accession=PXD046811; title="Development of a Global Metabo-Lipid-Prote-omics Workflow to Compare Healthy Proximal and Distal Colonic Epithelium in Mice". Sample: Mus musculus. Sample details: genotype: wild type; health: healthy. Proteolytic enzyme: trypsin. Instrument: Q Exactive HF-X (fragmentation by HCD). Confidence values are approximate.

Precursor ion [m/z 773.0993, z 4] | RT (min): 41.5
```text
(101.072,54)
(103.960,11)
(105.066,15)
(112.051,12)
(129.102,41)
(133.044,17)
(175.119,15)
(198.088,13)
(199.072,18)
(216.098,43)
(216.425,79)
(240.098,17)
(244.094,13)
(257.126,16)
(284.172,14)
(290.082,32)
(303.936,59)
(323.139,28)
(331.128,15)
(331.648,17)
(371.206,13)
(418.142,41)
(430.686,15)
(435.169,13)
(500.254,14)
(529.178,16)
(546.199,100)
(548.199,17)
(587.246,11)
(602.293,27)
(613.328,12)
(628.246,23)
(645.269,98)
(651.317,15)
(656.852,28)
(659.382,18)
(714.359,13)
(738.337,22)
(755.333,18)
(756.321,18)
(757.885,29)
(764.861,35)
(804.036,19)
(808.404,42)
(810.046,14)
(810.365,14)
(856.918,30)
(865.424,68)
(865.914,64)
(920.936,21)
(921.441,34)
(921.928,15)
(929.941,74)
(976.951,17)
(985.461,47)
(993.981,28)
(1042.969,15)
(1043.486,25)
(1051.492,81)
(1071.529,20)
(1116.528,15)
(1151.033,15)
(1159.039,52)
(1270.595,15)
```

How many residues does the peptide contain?
Length: 26 residues.

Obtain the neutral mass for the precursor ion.
The m/z less the proton mass (1.00728), all multiplied by 4, is 3088.368 Da.

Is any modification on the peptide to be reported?
Yes - carbamidomethylation on C1.

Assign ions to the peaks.
284.172 (y2 +HK) | 371.206 (y3 +S) | 500.254 (y4 +E) | 613.328 (y5 +I) | 1071.529 (y9) | 656.852 (y11^2 +LK) | 714.359 (y12^2 +D) | 757.885 (y13^2 +S) | 808.404 (y14^2 +T) | 865.424 (y15^2 +N) | 929.941 (y16^2 +E) | 993.981 (y17^2 +Q) | 1051.492 (y18^2 +D) | 1159.039 (y20^2 +SQ) | 290.082 (b2 +C[Carbamidomethyl]E) | 418.142 (b3 +Q) | 546.199 (b4 +Q) | 645.269 (b5 +V) | 129.102 (y1-H2O) | 856.918 (y15-NH3^2) | 920.936 (y16-H2O^2) | 921.441 (y16-NH3^2) | 985.461 (y17-NH3^2) | 1042.969 (y18-NH3^2) | 529.178 (b4-NH3) | 628.246 (b5-NH3) | 133.044 (a1) | 198.088 (internal QS-H2O) | 216.098 (internal QS) | 244.094 (internal QD) | 257.126 (internal QQ) | 331.128 (internal SQD) | 101.072 (Q immonium)

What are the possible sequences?
#1 C[Carbamidomethyl]EQQVQSQDQENTSDLKNSEQIESHK, confident

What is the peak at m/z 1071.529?
m/z 1071.529 is y9: the last 9 residues (NSEQIESHK), charge 1+.

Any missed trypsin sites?
Count: 1. Location: after K17.

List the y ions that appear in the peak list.
y2, y3, y4, y5, y9, y11, y12, y13, y14, y15, y16, y17, y18 and y20.

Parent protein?
Leucine-rich repeat flightless-interacting protein 1 (Lrrfip1, Q3UZ39), residues 311 to 336.